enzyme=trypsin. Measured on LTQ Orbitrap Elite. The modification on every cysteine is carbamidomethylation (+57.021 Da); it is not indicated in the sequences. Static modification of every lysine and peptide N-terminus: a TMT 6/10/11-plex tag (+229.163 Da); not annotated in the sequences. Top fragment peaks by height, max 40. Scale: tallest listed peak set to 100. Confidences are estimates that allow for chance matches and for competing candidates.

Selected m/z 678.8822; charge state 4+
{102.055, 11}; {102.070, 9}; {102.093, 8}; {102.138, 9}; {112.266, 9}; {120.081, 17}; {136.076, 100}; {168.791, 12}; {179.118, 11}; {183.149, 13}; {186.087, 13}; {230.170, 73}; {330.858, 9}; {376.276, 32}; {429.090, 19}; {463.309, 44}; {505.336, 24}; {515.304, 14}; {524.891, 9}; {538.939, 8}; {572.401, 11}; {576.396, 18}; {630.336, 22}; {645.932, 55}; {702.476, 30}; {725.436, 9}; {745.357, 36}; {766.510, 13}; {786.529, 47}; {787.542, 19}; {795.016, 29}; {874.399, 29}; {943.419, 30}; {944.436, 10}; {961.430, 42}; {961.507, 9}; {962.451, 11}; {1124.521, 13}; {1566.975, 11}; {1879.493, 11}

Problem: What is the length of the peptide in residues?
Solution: Length: 18 residues.

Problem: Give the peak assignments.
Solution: y1 = 376.276, y2 = 463.309, y3 = 576.396, y5 = 786.529, y6^2 = 572.401, y7^2 = 645.932, y8^2 = 702.476, y9^2 = 766.510, y10^2 = 795.016, b3 = 515.304, b4 = 630.336, b5 = 745.357, b6 = 874.399, b7 = 961.430, b7-H2O = 943.419, GQ internal = 186.087, FK internal = 505.336, immonium E = 102.055, immonium F = 120.081, immonium Y = 136.076, whole tag = 230.170

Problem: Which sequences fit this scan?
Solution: {"DGIDDESYGQIFKPIISK": "almost certain, 99%"}